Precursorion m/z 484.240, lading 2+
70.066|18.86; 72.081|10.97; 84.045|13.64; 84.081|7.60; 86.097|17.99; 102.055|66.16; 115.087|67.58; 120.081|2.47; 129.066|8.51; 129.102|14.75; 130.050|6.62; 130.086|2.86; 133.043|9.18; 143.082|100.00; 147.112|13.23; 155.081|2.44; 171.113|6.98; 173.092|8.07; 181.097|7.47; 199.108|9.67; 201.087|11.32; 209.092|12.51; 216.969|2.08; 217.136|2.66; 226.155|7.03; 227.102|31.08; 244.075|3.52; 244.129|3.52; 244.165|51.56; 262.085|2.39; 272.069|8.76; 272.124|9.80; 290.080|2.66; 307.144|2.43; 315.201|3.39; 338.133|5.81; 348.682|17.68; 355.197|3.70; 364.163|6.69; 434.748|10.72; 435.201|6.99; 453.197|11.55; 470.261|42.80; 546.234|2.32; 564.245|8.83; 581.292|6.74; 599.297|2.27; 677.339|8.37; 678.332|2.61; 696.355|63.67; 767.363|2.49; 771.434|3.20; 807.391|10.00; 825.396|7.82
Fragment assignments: 143.08 is b2, 115.09 is a2, 102.06 is immonium E, 696.36 is y6, 244.17 is y2, 470.26 is y4, 227.10 is int(EP), 70.07 is immonium P, 348.68 is y6++, 129.10 is y1-H2O, 84.05 is immonium E-H2O, 147.11 is y1, 209.09 is int(EP-H2O), 453.20 is int(EPEP), 201.09 is int(AE), 807.39 is y7-H2O, 272.12 is b3, 199.11 is int(EP-CO), 173.09 is int(AE-CO), 825.40 is y7, 84.08 is immonium K-NH3, 226.16 is y2-H2O, 581.29 is y5-H2O, 355.20 is y3-H2O, 244.13 is a3, 130.09 is y1-NH3, 599.30 is y5
Ranking:
1. AAEPEPEPK [0.99]
Modified residues: none; Chemical formula: C42H66N10O16; Share of listed intensity explained: 80%; Backbone bonds with an ion: 6 of 8; Residues whose order the peaks leave open: P6-E7

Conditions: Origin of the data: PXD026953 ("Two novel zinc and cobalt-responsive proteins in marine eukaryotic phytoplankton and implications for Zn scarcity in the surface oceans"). Recorded for this sample: organism: Thalassiosira pseudonana; strain: CCMP1335; material: whole cells; treatment: zinc added (no cobalt); time: log phase; medium: EDTA-buffered trace metal seawater medium. enzyme=trypsin. For these measurements the instrument was Q Exactive.